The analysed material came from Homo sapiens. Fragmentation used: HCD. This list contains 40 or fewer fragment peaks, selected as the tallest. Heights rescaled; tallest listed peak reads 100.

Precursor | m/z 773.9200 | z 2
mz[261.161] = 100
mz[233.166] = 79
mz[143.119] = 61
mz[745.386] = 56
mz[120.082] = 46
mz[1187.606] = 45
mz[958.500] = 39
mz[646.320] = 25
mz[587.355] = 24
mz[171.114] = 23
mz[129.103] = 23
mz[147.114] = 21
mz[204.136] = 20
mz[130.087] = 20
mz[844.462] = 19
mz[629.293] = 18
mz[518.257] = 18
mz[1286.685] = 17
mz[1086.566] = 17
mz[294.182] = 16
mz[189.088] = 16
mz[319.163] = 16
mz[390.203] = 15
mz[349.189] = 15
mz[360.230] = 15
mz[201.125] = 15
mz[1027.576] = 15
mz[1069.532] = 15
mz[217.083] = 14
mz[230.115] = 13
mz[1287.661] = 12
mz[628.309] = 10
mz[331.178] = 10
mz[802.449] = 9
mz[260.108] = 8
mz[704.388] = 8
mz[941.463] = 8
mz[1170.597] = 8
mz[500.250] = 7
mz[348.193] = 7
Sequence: LFVTQNVVQQAN[Deamidated]GK
Estimated confidence: firm, 99%
Alternatives: none close
Mods: deamidation on N12
Theoretical neutral mass: 1545.8151 Da
Matched intensity: 74%
Bond coverage: 12 of 13
Protein's organism: Homo sapiens
Observed mass: 1545.825 Da
Residues whose order the peaks leave open: L1-F2
Fragment assignments:
261.16 → b2
233.17 → a2
745.39 → y7
120.08 → imm. F
1187.61 → y11
958.50 → y9
646.32 → y6
129.10 → y1-H2O
147.11 → y1
204.14 → y2
130.09 → y1-NH3
844.46 → y8
629.29 → y6-NH3
518.26 → y5
1286.69 → y12
1086.57 → y10
319.16 → y3
390.20 → y4
360.23 → b3
201.13 → int VT
1069.53 → y10-NH3
230.12 → int TQ
802.45 → b7
941.46 → y9-NH3
1170.60 → y11-NH3
348.19 → int FVT